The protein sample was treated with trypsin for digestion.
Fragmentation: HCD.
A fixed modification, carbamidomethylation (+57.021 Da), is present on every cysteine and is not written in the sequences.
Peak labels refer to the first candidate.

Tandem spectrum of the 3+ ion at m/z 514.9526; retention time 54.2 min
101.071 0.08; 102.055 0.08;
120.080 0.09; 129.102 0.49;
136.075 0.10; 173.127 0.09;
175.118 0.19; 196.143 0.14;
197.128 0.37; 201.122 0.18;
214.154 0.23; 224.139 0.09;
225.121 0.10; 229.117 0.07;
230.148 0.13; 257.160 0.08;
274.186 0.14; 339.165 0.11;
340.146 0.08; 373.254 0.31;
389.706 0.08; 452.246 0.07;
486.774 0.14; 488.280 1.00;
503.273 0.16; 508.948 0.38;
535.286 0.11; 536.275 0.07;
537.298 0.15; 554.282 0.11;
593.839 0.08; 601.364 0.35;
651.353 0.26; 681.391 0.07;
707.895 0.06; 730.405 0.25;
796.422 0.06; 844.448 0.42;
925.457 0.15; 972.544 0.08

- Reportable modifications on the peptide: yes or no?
  No reportable modification.

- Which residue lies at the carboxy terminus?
  It is arginine (R).

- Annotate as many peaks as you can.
  488.28 (y(4)); 844.45 (y(7)); 508.95 (precursor-H2O^3); 601.36 (y(5)); 373.25 (y(3)); 651.35 (y(11)^2); 730.41 (y(6)); 214.15 (a(2)); 175.12 (y(1)); 201.12 (int. LD-CO); 537.30 (y(9)^2); 925.46 (b(8)-NH3); 274.19 (y(2)); 486.77 (y(8)^2); 230.15 (int. TK); 339.17 (b(3)-H2O); 554.28 (b(5)-NH3); 225.12 (b(2)-NH3); 224.14 (b(2)-H2O); 972.54 (y(8)); 340.15 (b(3)-NH3); 593.84 (y(10)^2); 101.07 (a(1)); 102.06 (imm. E); 257.16 (y(2)-NH3); 452.25 (b(4)-H2O); 681.39 (b(6)-H2O); 229.12 (int. LD); 707.90 (y(12)^2); 796.42 (b(7)-NH3)

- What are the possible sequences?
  {"QLDLTKNEIDVVR": "very high, 99%"}